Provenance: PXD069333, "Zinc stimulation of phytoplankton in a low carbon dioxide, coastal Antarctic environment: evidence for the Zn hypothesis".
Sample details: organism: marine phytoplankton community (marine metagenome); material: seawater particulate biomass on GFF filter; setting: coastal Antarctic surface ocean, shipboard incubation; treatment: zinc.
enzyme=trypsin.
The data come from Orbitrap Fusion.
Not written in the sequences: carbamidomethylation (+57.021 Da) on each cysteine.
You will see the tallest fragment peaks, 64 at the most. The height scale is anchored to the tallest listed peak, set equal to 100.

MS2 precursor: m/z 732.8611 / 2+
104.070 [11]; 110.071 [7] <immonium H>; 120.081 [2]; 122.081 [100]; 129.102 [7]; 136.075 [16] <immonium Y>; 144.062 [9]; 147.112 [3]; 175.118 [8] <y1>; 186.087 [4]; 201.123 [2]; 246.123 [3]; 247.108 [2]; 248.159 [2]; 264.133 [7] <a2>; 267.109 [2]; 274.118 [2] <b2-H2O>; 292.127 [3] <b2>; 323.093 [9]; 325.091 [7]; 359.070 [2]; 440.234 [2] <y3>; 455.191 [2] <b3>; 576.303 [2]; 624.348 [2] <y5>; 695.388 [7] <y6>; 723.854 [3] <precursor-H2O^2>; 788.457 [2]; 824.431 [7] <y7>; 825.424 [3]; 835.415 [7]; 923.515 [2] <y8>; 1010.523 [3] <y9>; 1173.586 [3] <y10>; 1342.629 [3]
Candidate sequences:
* QYYSVEAAIHQR: very strong
PTMs: none
Cleavages seen: 8 of 11
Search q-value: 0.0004
Neutral mass: 1463.708 Da